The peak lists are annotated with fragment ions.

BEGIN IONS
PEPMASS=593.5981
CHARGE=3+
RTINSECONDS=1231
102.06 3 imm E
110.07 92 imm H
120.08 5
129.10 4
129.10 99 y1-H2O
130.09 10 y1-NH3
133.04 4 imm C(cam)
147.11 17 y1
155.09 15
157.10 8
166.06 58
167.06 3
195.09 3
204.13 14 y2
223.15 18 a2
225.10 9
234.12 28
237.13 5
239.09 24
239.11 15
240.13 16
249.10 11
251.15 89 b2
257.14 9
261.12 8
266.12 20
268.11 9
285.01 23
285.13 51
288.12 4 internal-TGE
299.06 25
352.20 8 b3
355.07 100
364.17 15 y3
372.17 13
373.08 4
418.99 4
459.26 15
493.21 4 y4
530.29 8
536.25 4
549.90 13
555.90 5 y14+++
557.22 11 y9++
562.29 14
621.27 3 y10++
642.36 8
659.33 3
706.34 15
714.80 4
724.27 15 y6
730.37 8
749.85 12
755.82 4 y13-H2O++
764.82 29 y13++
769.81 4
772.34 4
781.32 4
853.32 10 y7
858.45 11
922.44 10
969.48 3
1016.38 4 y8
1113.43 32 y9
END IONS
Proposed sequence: IHTGEKPYEC[Carbamidomethyl]AEC[Carbamidomethyl]GK - 0.95; else IHTGEKPYAC[Carbamidomethyl]EEC[Carbamidomethyl]GK - 0.05
Different peptides fit this precursor.
Monoisotopic mass: 1777.7764 Da; Mass error: -2.2 ppm; Matched intensity: 44%; Backbone bonds with an ion: 12 of 14; Observed mass: 1777.772 Da

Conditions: The specimen is from Homo sapiens. Recorded for this sample: method: strong cation exchange fractionation; extract: strong cation exchange peptide fraction; fraction: SCX fraction X. The protease here was trypsin. Fragmentation type: HCD.